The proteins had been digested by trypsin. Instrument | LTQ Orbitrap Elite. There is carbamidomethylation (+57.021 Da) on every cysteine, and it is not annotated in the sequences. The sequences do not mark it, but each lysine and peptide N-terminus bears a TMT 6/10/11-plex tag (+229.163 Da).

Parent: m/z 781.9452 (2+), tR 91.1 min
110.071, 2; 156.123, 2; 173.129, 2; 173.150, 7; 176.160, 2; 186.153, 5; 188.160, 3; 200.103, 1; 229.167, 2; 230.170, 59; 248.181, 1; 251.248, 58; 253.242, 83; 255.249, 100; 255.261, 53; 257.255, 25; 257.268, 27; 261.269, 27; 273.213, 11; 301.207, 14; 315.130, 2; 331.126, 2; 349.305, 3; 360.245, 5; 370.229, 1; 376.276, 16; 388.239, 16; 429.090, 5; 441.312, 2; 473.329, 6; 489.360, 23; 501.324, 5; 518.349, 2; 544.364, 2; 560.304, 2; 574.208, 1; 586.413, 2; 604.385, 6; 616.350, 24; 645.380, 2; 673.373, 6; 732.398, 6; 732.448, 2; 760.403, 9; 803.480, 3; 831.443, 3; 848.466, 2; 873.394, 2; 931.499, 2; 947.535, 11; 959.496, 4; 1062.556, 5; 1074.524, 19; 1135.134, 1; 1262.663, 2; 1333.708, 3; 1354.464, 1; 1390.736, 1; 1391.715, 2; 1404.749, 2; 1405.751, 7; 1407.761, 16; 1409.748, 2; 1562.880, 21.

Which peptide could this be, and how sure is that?
1. ASLDGSAQDLK, almost certain

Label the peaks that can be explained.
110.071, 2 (unknown); 156.123, 2 (unknown); 173.129, 2 (unknown); 173.150, 7 (unknown); 176.160, 2 (unknown); 186.153, 5 (unknown); 188.160, 3 (unknown); 200.103, 1 (unknown); 229.167, 2 (unknown); 230.170, 59 (intact tag); 248.181, 1 (unknown); 251.248, 58 (unknown); 253.242, 83 (unknown); 255.249, 100 (unknown); 255.261, 53 (unknown); 257.255, 25 (unknown); 257.268, 27 (unknown); 261.269, 27 (unknown); 273.213, 11 (a1); 301.207, 14 (b1); 315.130, 2 (int(AQD)); 331.126, 2 (int(DGSA)); 349.305, 3 (unknown); 360.245, 5 (a2); 370.229, 1 (b2-18); 376.276, 16 (y1); 388.239, 16 (b2); 429.090, 5 (unknown); 441.312, 2 (unknown); 473.329, 6 (a3); 489.360, 23 (y2); 501.324, 5 (b3); 518.349, 2 (unknown); 544.364, 2 (unknown); 560.304, 2 (unknown); 574.208, 1 (unknown); 586.413, 2 (unknown); 604.385, 6 (y3); 616.350, 24 (b4); 645.380, 2 (a5); 673.373, 6 (b5); 732.398, 6 (unknown); 732.448, 2 (y4); 760.403, 9 (b6); 803.480, 3 (y5); 831.443, 3 (b7); 848.466, 2 (unknown); 873.394, 2 (unknown); 931.499, 2 (a8); 947.535, 11 (y7); 959.496, 4 (b8); 1062.556, 5 (y8); 1074.524, 19 (b9); 1135.134, 1 (unknown); 1262.663, 2 (unknown); 1333.708, 3 (unknown); 1354.464, 1 (unknown); 1390.736, 1 (unknown); 1391.715, 2 (unknown); 1404.749, 2 (unknown); 1405.751, 7 (unknown); 1407.761, 16 (unknown); 1409.748, 2 (unknown); 1562.880, 21 (prec).